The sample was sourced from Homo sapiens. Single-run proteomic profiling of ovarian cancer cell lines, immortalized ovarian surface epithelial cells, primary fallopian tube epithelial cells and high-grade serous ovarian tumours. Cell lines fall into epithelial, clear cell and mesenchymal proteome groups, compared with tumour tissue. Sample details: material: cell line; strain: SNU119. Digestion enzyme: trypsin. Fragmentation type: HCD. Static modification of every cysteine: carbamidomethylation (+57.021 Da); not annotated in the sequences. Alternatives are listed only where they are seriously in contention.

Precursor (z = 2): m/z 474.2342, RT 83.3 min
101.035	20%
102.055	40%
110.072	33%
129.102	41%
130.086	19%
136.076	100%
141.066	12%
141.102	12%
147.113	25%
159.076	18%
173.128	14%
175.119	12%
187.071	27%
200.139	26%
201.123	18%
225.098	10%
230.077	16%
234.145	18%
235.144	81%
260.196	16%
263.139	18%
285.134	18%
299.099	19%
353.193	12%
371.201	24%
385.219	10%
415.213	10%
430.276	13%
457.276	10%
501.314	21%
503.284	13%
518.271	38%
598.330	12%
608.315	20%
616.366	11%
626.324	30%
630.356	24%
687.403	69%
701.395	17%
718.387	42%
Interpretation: [Carbamyl]-GESLFHSK (99%)
Modifications: carbamylation on the N-terminus | Theoretical neutral mass: 946.4508 Da | Precursor mass error: +3.2 ppm | Backbone bonds with an ion: 6 of 7 | From protein: Epithelial cell adhesion molecule (EPCAM, P16422) | Residues: 222-229 | Stretches of unproven order: S3-L4
Fragment matches:
101.035	20% [b1]
102.055	40% [imm E]
110.072	33% [imm H]
129.102	41% [y1-18]
130.086	19% [y1-17]
136.076	100% [none]
141.066	12% [none]
141.102	12% [none]
147.113	25% [y1]
159.076	18% [none]
173.128	14% [none]
175.119	12% [none]
187.071	27% [none]
200.139	26% [none]
201.123	18% [none]
225.098	10% [none]
230.077	16% [b2]
234.145	18% [y2]
235.144	81% [none]
260.196	16% [none]
263.139	18% [none]
285.134	18% [none]
299.099	19% [b3-18]
353.193	12% [y3-18]
371.201	24% [y3]
385.219	10% [none]
415.213	10% [y7-18^2]
430.276	13% [none]
457.276	10% [none]
501.314	21% [none]
503.284	13% [none]
518.271	38% [y4]
598.330	12% [none]
608.315	20% [none]
616.366	11% [none]
626.324	30% [none]
630.356	24% [none]
687.403	69% [none]
701.395	17% [none]
718.387	42% [y6]